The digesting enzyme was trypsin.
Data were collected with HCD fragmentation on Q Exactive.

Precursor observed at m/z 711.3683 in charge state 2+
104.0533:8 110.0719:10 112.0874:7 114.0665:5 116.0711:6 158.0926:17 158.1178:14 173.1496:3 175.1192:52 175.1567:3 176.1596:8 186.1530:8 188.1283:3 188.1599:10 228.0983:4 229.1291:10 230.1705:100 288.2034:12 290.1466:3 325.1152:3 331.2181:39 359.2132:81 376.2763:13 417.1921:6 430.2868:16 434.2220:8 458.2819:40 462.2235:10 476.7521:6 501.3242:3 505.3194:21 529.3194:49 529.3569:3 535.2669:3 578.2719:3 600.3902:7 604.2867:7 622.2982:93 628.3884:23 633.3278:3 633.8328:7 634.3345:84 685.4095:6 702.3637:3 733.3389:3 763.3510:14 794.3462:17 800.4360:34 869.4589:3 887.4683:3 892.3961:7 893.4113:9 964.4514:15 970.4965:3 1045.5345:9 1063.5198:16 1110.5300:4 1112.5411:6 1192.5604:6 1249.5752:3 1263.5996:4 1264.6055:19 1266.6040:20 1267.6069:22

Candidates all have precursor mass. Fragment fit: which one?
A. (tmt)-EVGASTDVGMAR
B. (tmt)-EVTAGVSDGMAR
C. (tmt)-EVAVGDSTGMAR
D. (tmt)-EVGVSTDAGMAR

Best fit: C
Matching the b and y ions to the spectrum gives 7 for A, 7 for B, 16 for C and 7 for D.

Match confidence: almost certain
Peak labels: 104.0533 [imm. M]; 112.0874 [imm. R-NH3]; 158.0926 [y1-NH3]; 175.1192 [y1]; 229.1291 [y2-NH3]; 230.1705 [intact tag]; 331.2181 [a1]; 359.2132 [b1]; 417.1921 [y4-NH3]; 430.2868 [a2]; 434.2220 [y4]; 458.2819 [b2]; 501.3242 [a3]; 529.3194 [b3]; 535.2669 [y5]; 600.3902 [a4]; 604.2867 [y6-H2O]; 622.2982 [y6]; 628.3884 [b4]; 685.4095 [b5]; 702.3637 [parent-H2O++]; 794.3462 [y8]; 800.4360 [b6]; 869.4589 [b7-H2O]; 887.4683 [b7]; 893.4113 [y9]; 964.4514 [y10]; 970.4965 [b8-H2O]; 1045.5345 [b9]; 1063.5198 [y11]